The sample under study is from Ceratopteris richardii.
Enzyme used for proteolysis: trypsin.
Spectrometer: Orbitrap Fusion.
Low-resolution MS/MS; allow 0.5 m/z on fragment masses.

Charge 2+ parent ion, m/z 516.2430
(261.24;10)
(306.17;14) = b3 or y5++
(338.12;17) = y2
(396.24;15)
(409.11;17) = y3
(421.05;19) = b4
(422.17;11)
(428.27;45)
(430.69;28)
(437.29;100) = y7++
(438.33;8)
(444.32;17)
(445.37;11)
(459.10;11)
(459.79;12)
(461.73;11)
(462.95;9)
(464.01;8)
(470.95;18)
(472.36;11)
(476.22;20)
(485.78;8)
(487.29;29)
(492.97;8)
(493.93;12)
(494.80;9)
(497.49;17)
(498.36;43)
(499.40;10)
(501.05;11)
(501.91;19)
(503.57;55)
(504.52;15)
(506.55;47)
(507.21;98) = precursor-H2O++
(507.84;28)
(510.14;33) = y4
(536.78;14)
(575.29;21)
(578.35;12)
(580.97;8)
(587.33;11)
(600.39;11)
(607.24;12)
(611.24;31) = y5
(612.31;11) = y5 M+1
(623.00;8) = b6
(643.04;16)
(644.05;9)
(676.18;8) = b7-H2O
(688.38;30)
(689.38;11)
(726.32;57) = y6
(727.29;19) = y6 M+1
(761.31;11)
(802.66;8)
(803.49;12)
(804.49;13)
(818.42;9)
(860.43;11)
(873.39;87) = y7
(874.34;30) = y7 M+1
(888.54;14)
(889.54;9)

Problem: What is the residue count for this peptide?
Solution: Peptide length = 9 residues.

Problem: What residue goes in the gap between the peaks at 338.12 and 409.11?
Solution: With a residue mass of 71.04, alanine (A) matches the gap of 70.99.

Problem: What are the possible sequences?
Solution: SAFDTTAYR
Est. probability: 99%